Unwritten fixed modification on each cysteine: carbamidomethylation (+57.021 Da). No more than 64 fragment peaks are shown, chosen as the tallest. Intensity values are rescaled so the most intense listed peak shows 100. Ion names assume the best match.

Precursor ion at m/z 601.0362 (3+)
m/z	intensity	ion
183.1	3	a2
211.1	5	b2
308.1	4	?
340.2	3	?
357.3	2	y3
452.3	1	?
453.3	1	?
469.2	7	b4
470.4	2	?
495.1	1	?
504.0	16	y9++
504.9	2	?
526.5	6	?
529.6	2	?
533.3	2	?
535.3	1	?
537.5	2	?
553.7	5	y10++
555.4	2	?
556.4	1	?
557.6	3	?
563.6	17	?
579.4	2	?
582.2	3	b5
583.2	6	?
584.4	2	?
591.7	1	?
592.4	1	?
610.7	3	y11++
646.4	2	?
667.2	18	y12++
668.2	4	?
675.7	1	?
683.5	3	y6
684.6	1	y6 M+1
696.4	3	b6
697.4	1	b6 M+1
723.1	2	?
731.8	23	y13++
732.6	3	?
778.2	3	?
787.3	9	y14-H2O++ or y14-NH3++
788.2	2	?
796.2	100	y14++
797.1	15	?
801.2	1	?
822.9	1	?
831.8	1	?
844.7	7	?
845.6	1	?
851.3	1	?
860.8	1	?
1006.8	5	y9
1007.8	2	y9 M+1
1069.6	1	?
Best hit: [Delta:H(2)C(2)]-LAEELNVPLLGRIPLK
Reliability: 0.85
Alternative assignments: something unlisted - 0.15
PTMs: an acetaldehyde adduct on the N-terminus | Theoretical neutral mass: 1800.0873 Da | Bonds covered: 8 of 15 | Protein match: Iron-sulfur cluster carrier protein (salA, P50863) | Species: Bacillus subtilis

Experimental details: Species of origin: Bacillus subtilis subsp. subtilis str. 168. The sample: strain: 168 trp+; material: cells (intracellular proteins); extract: Lys-C digest; method: LTQ Orbitrap Elite, CID. Which fragmentation method? CID. Low-resolution MS/MS; allow 0.5 m/z on fragment masses.